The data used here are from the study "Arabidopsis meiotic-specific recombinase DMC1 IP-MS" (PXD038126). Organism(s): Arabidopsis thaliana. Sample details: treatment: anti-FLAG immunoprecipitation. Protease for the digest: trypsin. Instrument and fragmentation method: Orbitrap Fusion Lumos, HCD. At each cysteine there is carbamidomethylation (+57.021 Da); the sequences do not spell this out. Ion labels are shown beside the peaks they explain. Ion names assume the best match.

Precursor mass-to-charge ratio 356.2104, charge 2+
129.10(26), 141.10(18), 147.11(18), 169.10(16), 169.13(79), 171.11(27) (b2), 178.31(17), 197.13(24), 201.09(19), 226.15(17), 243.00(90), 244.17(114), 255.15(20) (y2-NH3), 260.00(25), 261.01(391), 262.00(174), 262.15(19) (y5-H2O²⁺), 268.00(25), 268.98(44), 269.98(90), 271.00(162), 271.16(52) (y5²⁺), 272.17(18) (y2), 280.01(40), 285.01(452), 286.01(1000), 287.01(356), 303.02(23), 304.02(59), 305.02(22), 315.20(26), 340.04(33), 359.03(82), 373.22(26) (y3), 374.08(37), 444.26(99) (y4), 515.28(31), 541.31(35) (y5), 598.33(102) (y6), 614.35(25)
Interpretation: IGPATPR - 90%
Mods: none; Elemental formula: C31H54N10O9; Theoretical neutral mass: 710.4075 Da; Error: -1.8 ppm; Matched intensity: 10%; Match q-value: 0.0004; Measured neutral mass: 710.406 Da; Order not shown by the fragments: P6-R7